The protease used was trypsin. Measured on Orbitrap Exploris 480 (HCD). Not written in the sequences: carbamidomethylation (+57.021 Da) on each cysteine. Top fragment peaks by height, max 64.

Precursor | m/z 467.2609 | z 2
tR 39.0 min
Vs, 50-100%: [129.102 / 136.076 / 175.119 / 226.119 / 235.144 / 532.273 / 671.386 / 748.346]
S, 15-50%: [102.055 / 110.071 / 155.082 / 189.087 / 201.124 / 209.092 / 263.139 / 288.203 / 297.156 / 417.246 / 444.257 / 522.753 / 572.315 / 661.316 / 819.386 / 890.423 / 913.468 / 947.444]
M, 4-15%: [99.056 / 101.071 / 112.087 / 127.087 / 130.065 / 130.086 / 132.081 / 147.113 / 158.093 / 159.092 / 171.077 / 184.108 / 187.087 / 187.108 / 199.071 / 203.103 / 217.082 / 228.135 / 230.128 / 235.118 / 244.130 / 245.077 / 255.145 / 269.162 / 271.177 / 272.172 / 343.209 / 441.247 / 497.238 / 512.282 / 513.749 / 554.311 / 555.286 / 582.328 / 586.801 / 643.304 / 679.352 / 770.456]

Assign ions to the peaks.
imm Q: 101.071
imm R-NH3: 112.087
imm Y: 136.076
y1-NH3: 158.093
y1: 175.119
a2: 235.144
y2-NH3: 255.145
b2: 263.139
y2: 272.172
y3: 343.209
y4: 444.257
y5-NH3: 555.286
y5: 572.315
y6: 671.386
y7: 770.456

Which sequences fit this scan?
YVVQTAPR (0.99)
Likely co-fragmented peptide: IDKPGAASEDELR, charge 3, m/z 467.57; its peaks: y2 288.203, y3 417.246, y4 532.273, b6 582.328, y5 661.316, y6 748.346, y7 819.386, y8 890.423, y9 947.444